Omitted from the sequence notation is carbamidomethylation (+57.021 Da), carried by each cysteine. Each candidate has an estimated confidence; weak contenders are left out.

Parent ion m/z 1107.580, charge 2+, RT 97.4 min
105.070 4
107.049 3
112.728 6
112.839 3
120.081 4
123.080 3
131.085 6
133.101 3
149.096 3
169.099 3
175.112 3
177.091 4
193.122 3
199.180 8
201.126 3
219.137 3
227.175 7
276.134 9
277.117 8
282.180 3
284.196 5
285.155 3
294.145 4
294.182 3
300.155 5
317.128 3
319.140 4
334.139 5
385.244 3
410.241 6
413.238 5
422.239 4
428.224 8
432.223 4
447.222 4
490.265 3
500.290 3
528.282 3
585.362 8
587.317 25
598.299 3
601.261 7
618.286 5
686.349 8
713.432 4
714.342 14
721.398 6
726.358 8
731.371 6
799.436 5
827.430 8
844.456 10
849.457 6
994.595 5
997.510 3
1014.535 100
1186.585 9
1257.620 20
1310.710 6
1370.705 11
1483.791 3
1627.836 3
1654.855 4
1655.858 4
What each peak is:
- y2, 294.15
- y4, 490.27
- y5, 587.32
- y9, 1014.54
- y11, 1186.59
- y12, 1257.62
- y13, 1370.71
- y14, 1483.79
- y16, 1654.86
- b2, 227.18
- b3, 284.20
- b4, 413.24
- b7, 731.37
- b8, 844.46
- b16, 1627.84
- y2-18, 276.13
- y2-17, 277.12
- y9-17, 997.51
- b7-17, 714.34
- b8-17, 827.43
- a2, 199.18
- a4, 385.24
- internal GNL, 285.16
- internal PPV, 294.18
- internal LGE, 300.16
- internal FGN, 319.14
- internal GEF, 334.14
- internal PPVQ, 422.24
- internal PRSS, 428.22
- internal FGNL, 432.22
- internal LGEF, 447.22
- imm. F, 120.08
- y16 M+1, 1655.86
Putative IDs: {"ILGEFGNLIAGDPRSSPPVQF": "99%"}
Intensity explained: 69%
Cleavages seen: 12 of 20
Source protein: AP-2 complex subunit alpha-1 (AP2A1, O95782)
Residues: 503-523
Taxon: Homo sapiens
Measured neutral mass: 2213.145 Da

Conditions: Organism of origin: Homo sapiens. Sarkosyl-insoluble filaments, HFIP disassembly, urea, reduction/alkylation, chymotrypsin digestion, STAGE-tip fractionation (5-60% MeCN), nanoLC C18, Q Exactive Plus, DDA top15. Experimental condition: material: prefrontal cortex, sarkosyl-insoluble filament extract; clinical group: FTLD-TDP type C; extract: sarkosyl-insoluble, chymotrypsin digest; fraction: 4. The sample was digested using chymotrypsin. The mass spectrometer used was Q Exactive Plus, with HCD as the fragmentation method.